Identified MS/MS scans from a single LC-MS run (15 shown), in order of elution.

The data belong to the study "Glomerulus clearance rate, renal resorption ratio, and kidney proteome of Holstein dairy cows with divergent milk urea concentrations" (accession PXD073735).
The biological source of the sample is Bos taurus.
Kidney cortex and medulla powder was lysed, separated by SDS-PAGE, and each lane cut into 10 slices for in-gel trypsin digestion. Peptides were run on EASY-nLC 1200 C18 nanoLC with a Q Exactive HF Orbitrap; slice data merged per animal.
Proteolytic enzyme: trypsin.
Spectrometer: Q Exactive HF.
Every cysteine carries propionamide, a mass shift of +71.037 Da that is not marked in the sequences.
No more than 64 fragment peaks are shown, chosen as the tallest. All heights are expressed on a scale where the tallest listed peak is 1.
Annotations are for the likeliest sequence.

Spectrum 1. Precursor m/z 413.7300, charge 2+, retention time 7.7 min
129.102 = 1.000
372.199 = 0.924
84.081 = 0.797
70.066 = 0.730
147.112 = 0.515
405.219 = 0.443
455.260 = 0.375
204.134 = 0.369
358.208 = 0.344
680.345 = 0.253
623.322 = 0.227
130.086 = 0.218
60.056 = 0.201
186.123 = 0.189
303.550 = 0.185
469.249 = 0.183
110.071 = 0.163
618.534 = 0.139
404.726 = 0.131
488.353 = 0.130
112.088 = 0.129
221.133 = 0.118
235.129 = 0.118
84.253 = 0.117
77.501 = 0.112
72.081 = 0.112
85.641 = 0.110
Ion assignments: {"y1-H2O": 129.102, "b3": 372.199, "imm K-NH3": 84.081, "imm P": 70.066, "y1": 147.112, "precursor-NH3 2+": 405.219, "y5": 455.260, "y2": 204.134, "y4": 358.208, "b7": 680.345, "b6": 623.322, "y1-NH3": 130.086, "y2-H2O": 186.123, "b4": 469.249, "precursor-H2O 2+": 404.726, "imm R-NH3": 112.088, "b4 2+": 235.129}
Proposed peptides:
1) RTNPPGGK (confidence 95%)
Order not fixed by the main ion series: R1-N3, P5-G6

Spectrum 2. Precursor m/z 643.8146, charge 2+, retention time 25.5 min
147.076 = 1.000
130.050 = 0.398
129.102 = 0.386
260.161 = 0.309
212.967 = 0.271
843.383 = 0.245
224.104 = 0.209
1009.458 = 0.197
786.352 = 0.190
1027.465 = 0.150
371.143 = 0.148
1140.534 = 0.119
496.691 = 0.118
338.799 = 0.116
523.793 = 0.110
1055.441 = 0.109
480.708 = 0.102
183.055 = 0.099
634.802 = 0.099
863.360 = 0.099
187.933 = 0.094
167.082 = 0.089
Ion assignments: {"y1": 147.076, "y1-NH3": 130.050, "y2": 260.161, "b9": 843.383, "b11-H2O": 1009.458, "b8": 786.352, "b11": 1027.465, "b12": 1140.534, "precursor-H2O 2+": 634.802}
Proposed peptides:
1) GGEKPSTEGPSIQ (confidence 90%)
Order not fixed by the main ion series: G1-E8, P10-S11

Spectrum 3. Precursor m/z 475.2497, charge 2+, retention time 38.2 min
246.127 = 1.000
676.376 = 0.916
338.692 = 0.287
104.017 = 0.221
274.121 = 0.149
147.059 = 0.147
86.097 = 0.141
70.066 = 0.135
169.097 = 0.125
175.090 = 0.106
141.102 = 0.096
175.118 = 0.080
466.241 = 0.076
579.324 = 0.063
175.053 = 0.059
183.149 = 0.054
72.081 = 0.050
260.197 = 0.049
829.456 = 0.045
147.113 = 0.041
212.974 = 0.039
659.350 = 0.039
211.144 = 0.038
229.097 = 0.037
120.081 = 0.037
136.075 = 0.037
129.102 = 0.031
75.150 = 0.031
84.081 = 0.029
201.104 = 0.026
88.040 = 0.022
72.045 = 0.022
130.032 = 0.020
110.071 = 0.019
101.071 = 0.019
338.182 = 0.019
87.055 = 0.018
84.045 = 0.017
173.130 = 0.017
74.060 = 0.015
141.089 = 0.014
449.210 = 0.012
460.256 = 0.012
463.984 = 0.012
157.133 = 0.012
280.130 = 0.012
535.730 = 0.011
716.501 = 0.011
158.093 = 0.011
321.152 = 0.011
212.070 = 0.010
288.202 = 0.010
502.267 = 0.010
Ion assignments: {"a2": 246.127, "y5": 676.376, "y5 2+": 338.692, "b2": 274.121, "a1": 147.059, "imm L/I": 86.097, "imm P": 70.066, "y1": 175.118, "y3": 466.241, "y4": 579.324, "internal-PL-CO": 183.149, "imm V": 72.081, "y5-NH3": 659.350, "internal-PL": 211.144, "imm Y": 136.075, "imm Q": 101.071, "y2": 338.182, "imm Q-NH3": 84.045, "y3-NH3": 449.210, "y1-NH3": 158.093, "y2-NH3": 321.152, "internal-PLQY": 502.267}
Proposed peptides:
1) CVPLQYR (confidence 99%)
Order not fixed by the main ion series: C1-V2

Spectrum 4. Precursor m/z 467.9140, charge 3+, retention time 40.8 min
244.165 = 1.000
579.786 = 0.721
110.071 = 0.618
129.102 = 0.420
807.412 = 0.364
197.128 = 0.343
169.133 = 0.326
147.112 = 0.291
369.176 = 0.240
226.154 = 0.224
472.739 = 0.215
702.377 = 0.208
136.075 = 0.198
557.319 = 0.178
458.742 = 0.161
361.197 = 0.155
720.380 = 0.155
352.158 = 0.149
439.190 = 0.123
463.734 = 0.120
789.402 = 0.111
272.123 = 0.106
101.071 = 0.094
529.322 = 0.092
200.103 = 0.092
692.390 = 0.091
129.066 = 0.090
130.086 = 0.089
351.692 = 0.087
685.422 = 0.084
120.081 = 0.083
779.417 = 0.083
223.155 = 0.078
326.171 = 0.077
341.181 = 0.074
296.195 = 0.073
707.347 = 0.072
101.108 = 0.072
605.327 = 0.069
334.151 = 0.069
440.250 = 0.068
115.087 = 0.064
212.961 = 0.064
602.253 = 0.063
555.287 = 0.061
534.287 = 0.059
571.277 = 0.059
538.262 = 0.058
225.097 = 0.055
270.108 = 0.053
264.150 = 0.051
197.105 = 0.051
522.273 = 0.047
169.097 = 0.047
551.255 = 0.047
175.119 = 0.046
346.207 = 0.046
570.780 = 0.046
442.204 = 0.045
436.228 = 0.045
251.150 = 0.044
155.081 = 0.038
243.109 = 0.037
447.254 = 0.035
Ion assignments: {"y2": 244.165, "b10 2+": 579.786, "imm H": 110.071, "y1-H2O": 129.102, "b7": 807.412, "internal-PV": 197.128, "internal-PV-CO": 169.133, "y1": 147.112, "y2-H2O": 226.154, "b8 2+": 472.739, "b6-H2O": 702.377, "imm Y": 136.075, "b5": 557.319, "b3": 361.197, "b6": 720.380, "internal-HVD": 352.158, "internal-SHVD": 439.190, "b8-H2O 2+": 463.734, "b7-H2O": 789.402, "a5": 529.322, "a6": 692.390, "y1-NH3": 130.086, "b6-H2O 2+": 351.692, "imm F": 120.081, "a7": 779.417, "y3-H2O": 341.181, "imm K": 101.108, "y4-H2O": 440.250, "b10-NH3 2+": 571.277, "internal-SH": 225.097, "b2-NH3": 197.105, "b9 2+": 522.273, "b10-H2O 2+": 570.780}
Proposed peptides:
1) RGFPVYSHVDPK (confidence 99%)
Order not fixed by the main ion series: R1-F3, P4-V5

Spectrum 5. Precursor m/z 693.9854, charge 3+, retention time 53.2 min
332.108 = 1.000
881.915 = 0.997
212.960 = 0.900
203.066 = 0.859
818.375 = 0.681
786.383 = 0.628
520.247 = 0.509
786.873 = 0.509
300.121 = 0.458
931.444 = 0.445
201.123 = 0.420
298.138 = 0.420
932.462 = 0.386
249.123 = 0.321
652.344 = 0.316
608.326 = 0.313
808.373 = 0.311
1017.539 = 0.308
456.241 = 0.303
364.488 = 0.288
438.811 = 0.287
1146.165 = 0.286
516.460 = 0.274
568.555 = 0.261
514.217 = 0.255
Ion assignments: {"b3": 332.108, "b2": 203.066, "y13 2+": 818.375, "y13-CH4SO 2+": 786.383, "y4": 520.247, "y7-H2O": 931.444}
Proposed peptides:
1) SDELPNQLSM[Oxidation]KDWPEM[Oxidation]K (confidence 90%)
Order not fixed by the main ion series: S1-D2, P5-W13, P14-K17

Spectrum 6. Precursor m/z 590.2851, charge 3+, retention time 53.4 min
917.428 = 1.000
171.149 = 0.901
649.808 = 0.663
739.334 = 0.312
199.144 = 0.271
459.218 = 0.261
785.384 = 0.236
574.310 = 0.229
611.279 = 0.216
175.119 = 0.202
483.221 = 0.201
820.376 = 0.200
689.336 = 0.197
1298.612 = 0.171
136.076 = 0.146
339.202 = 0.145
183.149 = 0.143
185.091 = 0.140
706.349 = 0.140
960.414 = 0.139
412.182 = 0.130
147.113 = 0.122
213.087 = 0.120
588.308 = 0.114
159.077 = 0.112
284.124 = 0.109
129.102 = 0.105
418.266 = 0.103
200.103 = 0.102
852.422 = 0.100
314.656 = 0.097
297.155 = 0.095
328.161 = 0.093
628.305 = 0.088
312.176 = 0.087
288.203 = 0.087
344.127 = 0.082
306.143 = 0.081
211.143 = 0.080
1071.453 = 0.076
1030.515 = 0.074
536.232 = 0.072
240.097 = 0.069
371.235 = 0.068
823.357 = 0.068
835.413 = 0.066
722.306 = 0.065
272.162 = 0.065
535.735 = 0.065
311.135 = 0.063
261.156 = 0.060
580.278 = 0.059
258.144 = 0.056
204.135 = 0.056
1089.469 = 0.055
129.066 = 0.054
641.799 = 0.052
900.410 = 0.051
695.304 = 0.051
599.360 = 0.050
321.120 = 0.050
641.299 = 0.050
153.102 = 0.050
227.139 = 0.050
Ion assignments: {"y7": 917.428, "b7": 739.334, "y7 2+": 459.218, "y4": 574.310, "b6": 611.279, "y1": 175.119, "b5": 483.221, "y6": 820.376, "y5": 689.336, "imm Y": 136.076, "internal-QLP": 339.202, "internal-LP-CO": 183.149, "a2": 185.091, "b4": 412.182, "b2": 213.087, "b3": 284.124, "internal-AQ": 200.103, "b8": 852.422, "internal-PAQ": 297.155, "internal-QAQ": 328.161, "y2": 312.176, "internal-PMD": 344.127, "internal-LP": 211.143, "y8": 1030.515, "b7-NH3": 722.306, "y7-NH3": 900.410}
Proposed peptides:
1) DPAQAQQLPMDYVHR (confidence 95%)
Order not fixed by the main ion series: D1-P2, Y12-V13

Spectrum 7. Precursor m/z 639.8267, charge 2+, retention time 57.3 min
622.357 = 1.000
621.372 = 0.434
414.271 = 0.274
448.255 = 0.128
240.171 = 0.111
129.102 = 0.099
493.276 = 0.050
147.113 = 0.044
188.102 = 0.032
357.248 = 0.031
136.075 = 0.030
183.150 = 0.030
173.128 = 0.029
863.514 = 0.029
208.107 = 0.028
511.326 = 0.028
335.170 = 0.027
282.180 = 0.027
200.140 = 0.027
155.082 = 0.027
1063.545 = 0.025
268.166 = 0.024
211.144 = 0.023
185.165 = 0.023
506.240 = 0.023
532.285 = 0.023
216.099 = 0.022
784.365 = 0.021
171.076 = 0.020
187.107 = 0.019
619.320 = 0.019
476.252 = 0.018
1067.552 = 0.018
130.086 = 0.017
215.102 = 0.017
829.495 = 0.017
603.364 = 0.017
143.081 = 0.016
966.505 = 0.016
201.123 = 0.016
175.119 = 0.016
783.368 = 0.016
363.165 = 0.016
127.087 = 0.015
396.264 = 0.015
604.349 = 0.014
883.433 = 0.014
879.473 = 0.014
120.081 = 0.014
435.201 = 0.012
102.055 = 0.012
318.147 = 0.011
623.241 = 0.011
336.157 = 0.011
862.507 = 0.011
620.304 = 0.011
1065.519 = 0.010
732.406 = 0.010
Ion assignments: {"y1-H2O": 129.102, "y1": 147.113, "a2": 188.102, "y9": 1063.545, "y4": 506.240, "y9 2+": 532.285, "b2": 216.099, "y5": 619.320, "y1-NH3": 130.086, "y8": 966.505, "y7": 879.473, "imm F": 120.081, "y3": 435.201, "y6": 732.406}
Proposed peptides:
1) NTPSFLIACNK (confidence 90%)
Order not fixed by the main ion series: N1-T2, C9-N10

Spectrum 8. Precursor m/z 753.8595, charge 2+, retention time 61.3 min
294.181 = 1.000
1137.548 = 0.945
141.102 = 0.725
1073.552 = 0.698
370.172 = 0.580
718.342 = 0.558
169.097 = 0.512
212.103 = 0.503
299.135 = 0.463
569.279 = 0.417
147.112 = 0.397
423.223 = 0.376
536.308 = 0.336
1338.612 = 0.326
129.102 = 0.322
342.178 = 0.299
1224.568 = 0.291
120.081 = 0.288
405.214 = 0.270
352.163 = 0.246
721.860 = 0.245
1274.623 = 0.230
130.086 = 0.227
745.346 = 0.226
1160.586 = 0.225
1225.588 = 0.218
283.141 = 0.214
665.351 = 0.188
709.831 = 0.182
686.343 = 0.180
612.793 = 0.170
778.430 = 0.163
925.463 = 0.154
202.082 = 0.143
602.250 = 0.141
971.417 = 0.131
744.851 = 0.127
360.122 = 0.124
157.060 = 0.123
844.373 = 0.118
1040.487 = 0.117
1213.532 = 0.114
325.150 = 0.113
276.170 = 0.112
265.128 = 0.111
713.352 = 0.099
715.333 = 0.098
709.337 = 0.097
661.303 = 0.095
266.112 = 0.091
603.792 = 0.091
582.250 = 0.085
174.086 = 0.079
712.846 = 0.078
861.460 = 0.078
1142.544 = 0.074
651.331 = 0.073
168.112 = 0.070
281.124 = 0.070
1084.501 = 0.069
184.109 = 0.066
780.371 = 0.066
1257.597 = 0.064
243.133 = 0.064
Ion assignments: {"y2": 294.181, "y9": 1137.548, "a2": 141.102, "y9-CH4SO": 1073.552, "b4": 370.172, "y12 2+": 718.342, "b2": 169.097, "internal-PN": 212.103, "internal-PNS": 299.135, "y9 2+": 569.279, "y1": 147.112, "y3": 423.223, "y4": 536.308, "y11": 1338.612, "y1-H2O": 129.102, "a4": 342.178, "y10": 1224.568, "imm F": 120.081, "y3-H2O": 405.214, "b4-H2O": 352.163, "precursor-CH4SO 2+": 721.860, "y11-CH4SO": 1274.623, "y1-NH3": 130.086, "precursor-NH3 2+": 745.346, "y10-CH4SO": 1160.586, "b3": 283.141, "y5": 665.351, "y12-NH3 2+": 709.831, "y12-CH4SO 2+": 686.343, "y10 2+": 612.793, "y6": 778.430, "y7": 925.463, "internal-NS": 202.082, "internal-PDM[Oxidation]LE": 602.250, "b9": 971.417, "precursor-H2O 2+": 744.851, "internal-PDM[Oxidation]": 360.122, "y8": 1040.487, "b11": 1213.532, "y2-H2O": 276.170, "b3-H2O": 265.128, "internal-PDM[Oxidation]LEI": 715.333, "y12-H2O 2+": 709.337, "y11-NH3 2+": 661.303, "b3-NH3": 266.112, "y10-H2O 2+": 603.792, "b6": 582.250, "internal-NS-CO": 174.086, "internal-PNS-H2O": 281.124, "b10": 1084.501, "internal-PN-CO": 184.109, "internal-LE": 243.133}
Proposed peptides:
1) APNSPDM[Oxidation]LEIEFK (confidence 99%)
Order not fixed by the main ion series: none

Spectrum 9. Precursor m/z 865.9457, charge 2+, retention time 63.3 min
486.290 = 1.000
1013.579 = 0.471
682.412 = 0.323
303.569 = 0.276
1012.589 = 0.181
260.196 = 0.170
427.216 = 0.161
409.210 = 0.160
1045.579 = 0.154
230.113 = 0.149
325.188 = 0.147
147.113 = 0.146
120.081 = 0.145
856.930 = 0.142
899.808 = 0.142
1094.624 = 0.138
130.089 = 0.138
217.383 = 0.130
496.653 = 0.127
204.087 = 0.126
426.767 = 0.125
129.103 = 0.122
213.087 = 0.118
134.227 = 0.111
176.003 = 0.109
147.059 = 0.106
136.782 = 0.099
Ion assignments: {"y4": 486.290, "y6": 682.412, "y2": 260.196, "b4-NH3": 427.216, "b2": 230.113, "b3-H2O": 325.188, "y1": 147.113, "y1-NH3": 130.089, "y1-H2O": 129.103, "b2-NH3": 213.087}
Proposed peptides:
1) QTLTESM[Oxidation]LEPVPELK (confidence 90%)
Order not fixed by the main ion series: Q1-T2, L3-E9, P10-V11, P12-E13

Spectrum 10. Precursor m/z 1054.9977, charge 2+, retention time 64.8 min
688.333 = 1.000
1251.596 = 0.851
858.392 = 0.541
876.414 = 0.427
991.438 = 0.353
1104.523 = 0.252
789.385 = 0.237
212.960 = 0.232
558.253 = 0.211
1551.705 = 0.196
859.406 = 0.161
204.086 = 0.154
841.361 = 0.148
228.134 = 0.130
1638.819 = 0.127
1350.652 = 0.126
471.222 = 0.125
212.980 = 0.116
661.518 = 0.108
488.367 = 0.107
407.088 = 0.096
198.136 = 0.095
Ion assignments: {"y6": 688.333, "y11": 1251.596, "b8": 858.392, "y8": 876.414, "y9": 991.438, "y10": 1104.523, "y7": 789.385, "b5": 558.253, "b8-NH3": 841.361, "internal-LN": 228.134, "y12": 1350.652, "b4": 471.222}
Proposed peptides:
1) [Acetyl]-SLNNSSNVFLDSTPSNTNR (confidence 99%)
Order not fixed by the main ion series: S1-N4, S6-N7, P14-R19

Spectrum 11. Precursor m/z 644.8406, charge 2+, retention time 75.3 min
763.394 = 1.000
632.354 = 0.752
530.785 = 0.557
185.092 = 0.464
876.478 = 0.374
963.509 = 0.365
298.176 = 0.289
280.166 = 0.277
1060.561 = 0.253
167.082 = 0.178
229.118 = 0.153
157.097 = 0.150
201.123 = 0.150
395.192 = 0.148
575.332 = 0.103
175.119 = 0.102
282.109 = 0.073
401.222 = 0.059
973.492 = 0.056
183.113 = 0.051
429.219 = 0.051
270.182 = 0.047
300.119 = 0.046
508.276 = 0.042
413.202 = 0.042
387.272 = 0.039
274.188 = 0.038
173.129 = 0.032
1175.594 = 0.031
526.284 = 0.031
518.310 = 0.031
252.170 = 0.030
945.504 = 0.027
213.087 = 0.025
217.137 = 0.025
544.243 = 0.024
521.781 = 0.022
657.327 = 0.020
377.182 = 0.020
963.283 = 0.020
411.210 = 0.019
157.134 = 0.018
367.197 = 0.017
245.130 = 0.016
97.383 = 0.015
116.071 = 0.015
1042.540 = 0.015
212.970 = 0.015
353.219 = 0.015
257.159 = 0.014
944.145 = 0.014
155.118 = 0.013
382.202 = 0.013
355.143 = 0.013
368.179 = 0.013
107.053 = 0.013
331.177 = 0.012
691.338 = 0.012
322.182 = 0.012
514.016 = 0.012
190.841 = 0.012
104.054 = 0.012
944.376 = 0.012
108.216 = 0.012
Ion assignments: {"y7": 763.394, "y6": 632.354, "y10 2+": 530.785, "internal-PS": 185.092, "y8": 876.478, "y9": 963.509, "a3": 298.176, "y10": 1060.561, "internal-PS-H2O": 167.082, "b2": 229.118, "internal-PS-CO": 157.097, "a2": 201.123, "b4-H2O": 395.192, "y5": 575.332, "y1": 175.119, "internal-DPS-H2O": 282.109, "internal-GMIV": 401.222, "internal-PSIM": 429.219, "internal-DPS": 300.119, "b5-H2O": 508.276, "b4": 413.202, "y3": 387.272, "y2": 274.188, "y11": 1175.594, "b5": 526.284, "y4": 518.310, "y9-H2O": 945.504, "internal-DP": 213.087, "internal-IM-CO": 217.137, "y10-H2O 2+": 521.781, "b6": 657.327, "internal-IM": 245.130, "y2-NH3": 257.159, "y7 2+": 382.202, "imm M": 104.054}
Proposed peptides:
1) IDPSIMGGMIVR (confidence 99%)
Order not fixed by the main ion series: none

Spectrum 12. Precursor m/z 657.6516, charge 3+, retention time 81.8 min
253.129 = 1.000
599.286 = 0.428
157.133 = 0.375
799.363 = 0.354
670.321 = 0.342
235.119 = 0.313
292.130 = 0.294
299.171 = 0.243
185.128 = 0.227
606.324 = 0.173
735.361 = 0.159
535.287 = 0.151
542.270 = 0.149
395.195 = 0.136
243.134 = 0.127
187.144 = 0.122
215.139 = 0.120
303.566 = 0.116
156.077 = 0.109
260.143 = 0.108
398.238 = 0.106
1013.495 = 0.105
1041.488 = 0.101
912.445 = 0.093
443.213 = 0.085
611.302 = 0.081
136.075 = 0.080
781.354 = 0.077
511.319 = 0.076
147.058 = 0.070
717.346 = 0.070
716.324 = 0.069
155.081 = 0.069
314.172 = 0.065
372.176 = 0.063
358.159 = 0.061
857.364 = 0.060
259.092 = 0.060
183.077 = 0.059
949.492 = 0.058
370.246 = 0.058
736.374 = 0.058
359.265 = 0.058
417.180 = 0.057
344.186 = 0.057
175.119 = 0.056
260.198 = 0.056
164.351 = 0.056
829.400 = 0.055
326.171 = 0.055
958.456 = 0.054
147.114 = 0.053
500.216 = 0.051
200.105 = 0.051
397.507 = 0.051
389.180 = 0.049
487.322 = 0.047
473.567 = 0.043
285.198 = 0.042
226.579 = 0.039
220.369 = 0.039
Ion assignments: {"y5": 599.286, "a2": 157.133, "y7": 799.363, "y6": 670.321, "b2": 185.128, "y6-CH4SO": 606.324, "y7-CH4SO": 735.361, "y5-CH4SO": 535.287, "y4": 542.270, "y3": 395.195, "y9": 1013.495, "b9-H2O": 1041.488, "y8": 912.445, "b4": 443.213, "y7-H2O": 781.354, "b6": 716.324, "b3": 314.172, "internal-LEE": 372.176, "internal-EEV": 358.159, "y9-CH4SO": 949.492, "internal-CIE": 417.180, "b7": 829.400, "b8": 958.456, "y1": 147.114}
Proposed peptides:
1) ALEEVCIETIEAGFM[Oxidation]TK (confidence 99%)
Order not fixed by the main ion series: A1-L2, V5-C6, M15-T16

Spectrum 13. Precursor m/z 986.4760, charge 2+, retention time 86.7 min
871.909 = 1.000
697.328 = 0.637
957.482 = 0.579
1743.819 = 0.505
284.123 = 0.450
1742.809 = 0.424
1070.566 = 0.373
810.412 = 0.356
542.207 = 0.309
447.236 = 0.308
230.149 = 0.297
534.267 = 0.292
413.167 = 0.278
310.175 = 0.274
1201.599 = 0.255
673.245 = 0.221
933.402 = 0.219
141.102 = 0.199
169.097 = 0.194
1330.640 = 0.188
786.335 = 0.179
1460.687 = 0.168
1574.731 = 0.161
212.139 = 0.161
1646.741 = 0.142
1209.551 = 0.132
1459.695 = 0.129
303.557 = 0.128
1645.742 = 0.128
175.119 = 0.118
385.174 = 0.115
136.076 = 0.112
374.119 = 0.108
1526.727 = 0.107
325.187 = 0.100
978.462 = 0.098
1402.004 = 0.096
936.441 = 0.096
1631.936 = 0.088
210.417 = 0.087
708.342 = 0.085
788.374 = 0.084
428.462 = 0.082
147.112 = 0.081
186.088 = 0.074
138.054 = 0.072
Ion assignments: {"y14 2+": 871.909, "y5": 697.328, "y7": 957.482, "y14 isotope": 1743.819, "internal-PAD": 284.123, "y14": 1742.809, "y8": 1070.566, "y6": 810.412, "internal-PADEE": 542.207, "y3": 447.236, "b2": 230.149, "y4": 534.267, "internal-PADE": 413.167, "y2": 310.175, "y9": 1201.599, "internal-PADEEM": 673.245, "internal-PA-CO": 141.102, "internal-PA": 169.097, "y10": 1330.640, "y11 isotope": 1460.687, "y12": 1574.731, "b2-H2O": 212.139, "y13 isotope": 1646.741, "y11": 1459.695, "y13": 1645.742, "imm Y": 136.076, "internal-DEE": 374.119, "y1": 147.112}
Proposed peptides:
1) TKPADEEMLFIYSHYK (confidence 99%)
Order not fixed by the main ion series: T1-K2

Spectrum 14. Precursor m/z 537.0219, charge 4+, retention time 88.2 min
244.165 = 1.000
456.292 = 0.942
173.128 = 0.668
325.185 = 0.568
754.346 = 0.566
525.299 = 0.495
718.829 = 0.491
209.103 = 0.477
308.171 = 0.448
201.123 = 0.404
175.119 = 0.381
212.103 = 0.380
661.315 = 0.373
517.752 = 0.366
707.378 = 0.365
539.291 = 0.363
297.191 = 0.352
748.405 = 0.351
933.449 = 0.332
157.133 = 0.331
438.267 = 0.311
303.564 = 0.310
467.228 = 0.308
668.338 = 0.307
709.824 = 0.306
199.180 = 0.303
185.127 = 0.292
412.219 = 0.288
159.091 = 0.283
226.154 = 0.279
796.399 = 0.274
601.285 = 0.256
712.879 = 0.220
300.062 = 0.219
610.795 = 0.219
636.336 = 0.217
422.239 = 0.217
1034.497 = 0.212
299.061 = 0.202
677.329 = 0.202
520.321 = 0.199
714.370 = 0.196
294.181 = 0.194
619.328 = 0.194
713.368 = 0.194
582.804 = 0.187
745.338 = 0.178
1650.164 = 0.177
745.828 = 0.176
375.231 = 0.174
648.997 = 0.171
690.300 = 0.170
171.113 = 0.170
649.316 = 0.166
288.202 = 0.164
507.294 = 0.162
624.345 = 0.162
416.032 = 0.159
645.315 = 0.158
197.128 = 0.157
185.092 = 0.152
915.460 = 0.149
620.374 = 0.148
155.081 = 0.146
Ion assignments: {"y2": 244.165, "a2": 173.128, "internal-PGGL": 325.185, "y13 2+": 754.346, "b6": 525.299, "y12 2+": 718.829, "b2": 201.123, "internal-PGG": 212.103, "y11 2+": 661.315, "y9 2+": 517.752, "y5": 539.291, "y8": 933.449, "internal-LA-CO": 157.133, "internal-PGGLL": 438.267, "y8 2+": 467.228, "y6": 668.338, "y12-H2O 2+": 709.824, "internal-LA": 185.127, "b5": 412.219, "imm W": 159.091, "y2-H2O": 226.154, "y7": 796.399, "y10 2+": 610.795, "y9": 1034.497, "y13-H2O 2+": 745.338, "y13-NH3 2+": 745.828, "internal-GL": 171.113, "b6-H2O": 507.294, "internal-SP": 185.092, "b7-H2O": 620.374, "internal-PG": 155.081}
Proposed peptides:
1) LSPGGLLADTWTHQEGTHPK (confidence 99%)
Order not fixed by the main ion series: L1-S2, P3-G5, G16-H18, P19-K20

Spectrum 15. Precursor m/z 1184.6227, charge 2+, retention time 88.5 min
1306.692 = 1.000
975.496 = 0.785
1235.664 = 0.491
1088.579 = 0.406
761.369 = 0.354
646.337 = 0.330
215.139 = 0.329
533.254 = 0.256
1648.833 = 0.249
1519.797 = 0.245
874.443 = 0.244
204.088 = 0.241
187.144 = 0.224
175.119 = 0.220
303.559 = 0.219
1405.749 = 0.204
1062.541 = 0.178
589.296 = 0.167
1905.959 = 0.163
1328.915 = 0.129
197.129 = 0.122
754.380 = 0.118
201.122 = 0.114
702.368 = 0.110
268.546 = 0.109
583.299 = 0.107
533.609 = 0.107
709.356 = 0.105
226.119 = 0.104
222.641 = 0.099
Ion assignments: {"y11": 1306.692, "y8": 975.496, "y10": 1235.664, "y9": 1088.579, "y6": 761.369, "y5": 646.337, "b2": 215.139, "y4": 533.254, "y14": 1648.833, "y13": 1519.797, "y7": 874.443, "a2": 187.144, "y12": 1405.749, "b10": 1062.541, "b6-H2O": 589.296, "y17": 1905.959, "b2-H2O": 197.129, "internal-SL": 201.122}
Proposed peptides:
1) TLFTGSLENVAFITLDIEEQK (confidence 99%)
Order not fixed by the main ion series: T1-L2, F3-T4, G5-L7, E18-K21